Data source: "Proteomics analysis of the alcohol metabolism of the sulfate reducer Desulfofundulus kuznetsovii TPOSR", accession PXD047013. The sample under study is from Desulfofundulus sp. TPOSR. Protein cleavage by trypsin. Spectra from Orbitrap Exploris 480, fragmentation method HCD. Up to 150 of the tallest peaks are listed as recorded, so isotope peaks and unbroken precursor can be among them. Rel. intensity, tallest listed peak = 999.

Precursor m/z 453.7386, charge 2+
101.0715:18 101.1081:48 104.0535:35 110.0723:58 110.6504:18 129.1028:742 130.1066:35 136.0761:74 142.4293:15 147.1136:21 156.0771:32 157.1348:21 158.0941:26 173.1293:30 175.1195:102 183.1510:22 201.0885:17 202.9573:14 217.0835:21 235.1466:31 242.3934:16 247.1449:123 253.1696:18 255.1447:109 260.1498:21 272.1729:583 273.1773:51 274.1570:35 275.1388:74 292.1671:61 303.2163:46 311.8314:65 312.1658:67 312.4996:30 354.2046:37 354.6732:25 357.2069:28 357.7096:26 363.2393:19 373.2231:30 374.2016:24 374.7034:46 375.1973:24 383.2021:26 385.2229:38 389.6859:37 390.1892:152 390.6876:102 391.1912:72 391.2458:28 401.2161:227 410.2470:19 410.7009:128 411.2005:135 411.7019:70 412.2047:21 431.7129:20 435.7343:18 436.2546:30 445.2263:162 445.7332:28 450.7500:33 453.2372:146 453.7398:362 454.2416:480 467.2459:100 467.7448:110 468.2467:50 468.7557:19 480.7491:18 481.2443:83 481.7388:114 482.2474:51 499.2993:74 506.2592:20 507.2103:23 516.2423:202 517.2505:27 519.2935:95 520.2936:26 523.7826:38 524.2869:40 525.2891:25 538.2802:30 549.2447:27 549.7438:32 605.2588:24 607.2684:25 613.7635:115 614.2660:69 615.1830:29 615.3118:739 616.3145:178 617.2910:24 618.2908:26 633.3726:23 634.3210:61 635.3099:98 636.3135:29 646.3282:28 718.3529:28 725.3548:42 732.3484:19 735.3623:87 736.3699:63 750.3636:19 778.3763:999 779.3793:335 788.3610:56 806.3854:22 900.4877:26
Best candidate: KYVDEPR - 99%
Elemental formula: C40H63N11O13
Peptide ends: one end was not made by the enzyme
Interpreted peaks:
101.1081 a1
136.0761 imm(Y)
158.0941 y1-NH3
175.1195 y1
255.1447 y2-NH3
272.1729 y2
273.1773 y2 isotope
274.1570 b2-H2O
275.1388 b2-NH3
292.1671 b2
363.2393 a3
373.2231 b3-H2O
383.2021 y3-H2O
401.2161 y3
445.2263 parent-NH3 2+
453.7398 parent 2+
506.2592 b4
507.2103 int. YVDE
516.2423 y4
517.2505 y4 isotope
615.3118 y5
616.3145 y5 isotope
617.2910 b5-H2O
635.3099 b5
636.3135 b5 isotope
778.3763 y6
779.3793 y6 isotope